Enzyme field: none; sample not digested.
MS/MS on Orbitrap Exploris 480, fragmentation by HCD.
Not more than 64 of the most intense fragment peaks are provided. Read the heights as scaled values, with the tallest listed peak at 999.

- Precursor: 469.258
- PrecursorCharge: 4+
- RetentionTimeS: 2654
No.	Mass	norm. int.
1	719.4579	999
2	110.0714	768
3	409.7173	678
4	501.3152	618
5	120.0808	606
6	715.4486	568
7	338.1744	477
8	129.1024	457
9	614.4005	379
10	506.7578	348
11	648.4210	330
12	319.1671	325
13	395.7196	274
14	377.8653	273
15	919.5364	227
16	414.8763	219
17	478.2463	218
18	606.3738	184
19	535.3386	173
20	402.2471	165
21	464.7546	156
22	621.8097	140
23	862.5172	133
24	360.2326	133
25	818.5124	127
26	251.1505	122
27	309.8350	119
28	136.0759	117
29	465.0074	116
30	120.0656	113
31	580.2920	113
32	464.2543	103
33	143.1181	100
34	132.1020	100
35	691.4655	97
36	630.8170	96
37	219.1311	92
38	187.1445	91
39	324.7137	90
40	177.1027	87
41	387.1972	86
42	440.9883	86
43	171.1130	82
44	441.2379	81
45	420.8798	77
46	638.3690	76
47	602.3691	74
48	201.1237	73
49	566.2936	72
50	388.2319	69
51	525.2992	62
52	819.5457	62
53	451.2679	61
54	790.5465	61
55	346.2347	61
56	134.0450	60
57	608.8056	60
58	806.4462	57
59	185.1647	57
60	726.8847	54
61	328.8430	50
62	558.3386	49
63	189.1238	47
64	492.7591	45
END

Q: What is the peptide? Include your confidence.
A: RRSASPYHGFTIVNRL (very high)

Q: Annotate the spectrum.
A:
y1: 132.1020
y3: 402.2471
y4: 501.3152
y5: 614.4005
y6: 715.4486
y7: 862.5172
y8: 919.5364
b7++: 409.7173
b8++: 478.2463
b8+++: 319.1671
b9++: 506.7578
b9+++: 338.1744
b10++: 580.2920
b10+++: 387.1972
b11++: 630.8170
b11+++: 420.8798
y8-H2O++: 451.2679
b11-H2O++: 621.8097
parent-H2O++++: 464.7546
parent-NH3++++: 465.0074
immonium H: 110.0714
immonium F: 120.0808
immonium Y: 136.0759

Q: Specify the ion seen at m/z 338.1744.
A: You are looking at b9+++ at m/z 338.1744, which corresponds to the first 9 residues (RRSASPYHG), charge 3+.

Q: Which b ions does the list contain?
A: b7, b8, b9, b10 and b11.